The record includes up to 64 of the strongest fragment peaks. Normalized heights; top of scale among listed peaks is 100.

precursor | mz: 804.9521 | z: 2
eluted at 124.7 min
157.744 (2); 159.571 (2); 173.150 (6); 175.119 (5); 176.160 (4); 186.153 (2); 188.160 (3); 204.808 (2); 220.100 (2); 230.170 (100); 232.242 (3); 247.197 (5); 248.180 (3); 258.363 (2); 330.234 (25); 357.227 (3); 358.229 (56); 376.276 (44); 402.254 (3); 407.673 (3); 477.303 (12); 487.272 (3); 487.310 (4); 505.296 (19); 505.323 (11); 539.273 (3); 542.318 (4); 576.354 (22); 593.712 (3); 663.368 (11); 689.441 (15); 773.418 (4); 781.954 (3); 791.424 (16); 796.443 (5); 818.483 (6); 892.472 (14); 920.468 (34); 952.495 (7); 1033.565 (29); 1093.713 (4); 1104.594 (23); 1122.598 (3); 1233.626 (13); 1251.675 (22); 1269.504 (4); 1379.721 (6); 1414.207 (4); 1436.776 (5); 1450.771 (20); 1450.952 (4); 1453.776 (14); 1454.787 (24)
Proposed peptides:
1. (+229.16)-QFASQEIAEK(+229.16) (about even, 50%)
2. (+229.16)-QFASQELAEK(+229.16) (about even, 50%)
Annotation, taking the likeliest candidate: 230.170 intact tag, 358.229 b(1), 376.276 y(1), 920.468 b(6), 1033.565 b(7), 330.234 a(1), 1104.594 b(8), 1251.675 y(9), 576.354 y(3), 505.296 b(2), 791.424 b(5), 689.441 y(4), 892.472 a(6), 1233.626 b(9), 477.303 a(2), 663.368 b(4), 505.323 y(2), 818.483 y(5), 796.443 parent-NH3^2, 773.418 b(5)-H2O, 487.310 y(2)-H2O

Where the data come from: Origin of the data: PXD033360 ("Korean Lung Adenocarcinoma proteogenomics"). Source species: Homo sapiens. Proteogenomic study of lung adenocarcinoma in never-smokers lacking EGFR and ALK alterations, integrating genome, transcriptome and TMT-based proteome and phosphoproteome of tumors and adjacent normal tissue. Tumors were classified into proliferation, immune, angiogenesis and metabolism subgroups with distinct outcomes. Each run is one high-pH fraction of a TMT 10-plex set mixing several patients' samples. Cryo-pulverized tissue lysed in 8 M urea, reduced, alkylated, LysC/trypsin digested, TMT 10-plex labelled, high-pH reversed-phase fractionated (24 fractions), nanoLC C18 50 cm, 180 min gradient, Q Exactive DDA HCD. Sample conditions: material: lung tissue; clinical group: never-smoker lung adenocarcinoma without EGFR or ALK alteration; extract: tryptic peptides, high-pH reversed-phase fraction, global proteome; fraction: 12. Protease for the digest: trypsin. Run on Q Exactive, fragmented with HCD.